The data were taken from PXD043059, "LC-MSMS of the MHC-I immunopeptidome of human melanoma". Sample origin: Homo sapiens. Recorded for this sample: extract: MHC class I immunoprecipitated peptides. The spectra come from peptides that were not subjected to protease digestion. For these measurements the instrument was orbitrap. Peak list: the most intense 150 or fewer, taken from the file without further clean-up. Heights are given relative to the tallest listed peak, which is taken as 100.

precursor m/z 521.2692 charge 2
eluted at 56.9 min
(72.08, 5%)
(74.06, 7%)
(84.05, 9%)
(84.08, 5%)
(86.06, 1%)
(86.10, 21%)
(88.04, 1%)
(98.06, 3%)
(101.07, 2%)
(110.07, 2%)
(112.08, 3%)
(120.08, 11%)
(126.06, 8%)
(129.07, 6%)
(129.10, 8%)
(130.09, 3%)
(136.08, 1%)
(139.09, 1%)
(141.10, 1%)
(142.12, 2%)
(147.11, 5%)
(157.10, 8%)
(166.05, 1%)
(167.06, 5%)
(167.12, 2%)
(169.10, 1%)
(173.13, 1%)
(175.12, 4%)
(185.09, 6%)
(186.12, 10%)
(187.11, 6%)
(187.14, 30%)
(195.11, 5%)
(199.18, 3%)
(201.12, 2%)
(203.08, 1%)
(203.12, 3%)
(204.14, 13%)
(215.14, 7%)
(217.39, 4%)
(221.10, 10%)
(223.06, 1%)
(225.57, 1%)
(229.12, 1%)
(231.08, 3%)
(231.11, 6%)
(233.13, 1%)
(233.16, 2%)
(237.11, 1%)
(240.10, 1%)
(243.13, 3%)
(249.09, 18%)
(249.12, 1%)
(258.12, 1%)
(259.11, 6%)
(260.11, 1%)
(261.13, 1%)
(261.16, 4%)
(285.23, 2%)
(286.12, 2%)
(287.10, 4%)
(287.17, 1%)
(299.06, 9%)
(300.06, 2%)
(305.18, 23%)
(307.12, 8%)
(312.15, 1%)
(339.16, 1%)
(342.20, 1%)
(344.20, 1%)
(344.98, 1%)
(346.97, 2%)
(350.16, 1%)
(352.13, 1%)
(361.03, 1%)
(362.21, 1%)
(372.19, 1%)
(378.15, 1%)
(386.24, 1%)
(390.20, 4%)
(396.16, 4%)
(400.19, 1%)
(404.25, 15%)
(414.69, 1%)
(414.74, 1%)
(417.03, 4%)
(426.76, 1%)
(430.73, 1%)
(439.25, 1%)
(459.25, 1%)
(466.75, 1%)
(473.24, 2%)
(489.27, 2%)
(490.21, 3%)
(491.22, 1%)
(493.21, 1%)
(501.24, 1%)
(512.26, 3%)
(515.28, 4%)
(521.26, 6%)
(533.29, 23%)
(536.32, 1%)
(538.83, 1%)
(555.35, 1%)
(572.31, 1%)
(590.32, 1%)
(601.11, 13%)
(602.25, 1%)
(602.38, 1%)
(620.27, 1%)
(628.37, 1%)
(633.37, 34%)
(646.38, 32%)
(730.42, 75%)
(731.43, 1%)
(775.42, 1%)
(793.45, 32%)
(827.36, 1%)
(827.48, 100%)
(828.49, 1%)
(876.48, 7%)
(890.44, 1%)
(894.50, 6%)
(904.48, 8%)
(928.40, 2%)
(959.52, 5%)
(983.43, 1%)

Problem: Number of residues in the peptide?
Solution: 9 residues in total.

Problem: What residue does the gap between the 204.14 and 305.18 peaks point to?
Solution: A residue mass of 101.05, that of threonine (T), matches the observed gap of 101.04.

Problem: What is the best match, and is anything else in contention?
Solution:
#1 M(ox)TFLEVTGK (confidence 99%)

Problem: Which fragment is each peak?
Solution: imm. V (72.08); imm. T (74.06); imm. E-H2O (84.05); imm. K-NH3 (84.08); imm. L/I (86.10); imm. F (120.08); y1-H2O (129.10); y1-NH3 (130.09); y1 (147.11); b2-CH4SO (185.09); y2-H2O (186.12); y2-NH3 (187.11); y2 (204.14); a2 (221.10); b2-H2O (231.08); b2 (249.09); y3-H2O (287.17); y3 (305.18); int. LEV (342.20); int. TFL-H2O (344.20); int. TFL (362.21); int. FLE-H2O (372.19); b3-H2O (378.15); y4-H2O (386.24); int. FLE (390.20); b3 (396.16); y4 (404.25); parent-CH4SO++ (489.27); parent-H2O++ (512.26); y5-H2O (515.28); y5 (533.29); b5-H2O (620.27); y6-H2O (628.37); y6 (646.38); y7 (793.45); y8-H2O (876.48); y8 (894.50)

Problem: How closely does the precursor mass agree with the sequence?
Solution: The deviation from the calculated m/z of 521.2679 is +2.5 ppm.